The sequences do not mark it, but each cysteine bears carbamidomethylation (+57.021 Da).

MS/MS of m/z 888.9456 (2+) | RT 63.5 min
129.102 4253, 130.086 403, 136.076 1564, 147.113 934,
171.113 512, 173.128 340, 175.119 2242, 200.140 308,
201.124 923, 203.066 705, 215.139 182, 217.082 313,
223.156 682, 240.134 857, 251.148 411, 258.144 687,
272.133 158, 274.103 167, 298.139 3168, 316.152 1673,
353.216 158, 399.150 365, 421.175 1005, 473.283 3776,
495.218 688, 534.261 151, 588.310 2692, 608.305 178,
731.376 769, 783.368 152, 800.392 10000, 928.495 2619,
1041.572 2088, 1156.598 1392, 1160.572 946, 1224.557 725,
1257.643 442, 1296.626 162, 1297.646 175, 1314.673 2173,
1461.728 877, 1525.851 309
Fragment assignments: y1 at 175.119, y4 at 473.283, y5 at 588.310, y7 at 800.392, y8 at 928.495, y9 at 1041.572, y10 at 1156.598, y11 at 1257.643, y12 at 1314.673, y13 at 1461.728, y13^2+ at 731.376, b2 at 203.066, b3 at 316.152, y2-NH3 at 272.133, y7-NH3 at 783.368, y12-NH3 at 1297.646, b3-H2O at 298.139, internal-SL-CO at 173.128, internal-SL at 201.124, internal-TD at 217.082, internal-GTD at 274.103, internal-PDDA at 399.150, internal-FGTD at 421.175
ID: DSLFGTDLKPDDAINR (confident, 99%)
Mods: none; Molecular formula: C76H121N21O28; Error: +4.3 ppm; Cleavages seen: 11 of 15; Stretches of unproven order: D1-S2, P10-D11, A13-N15

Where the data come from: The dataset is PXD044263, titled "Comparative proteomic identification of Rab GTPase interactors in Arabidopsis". The sample comes from Arabidopsis thaliana. The protein sample was treated with trypsin for digestion. Source instrument: Q Exactive.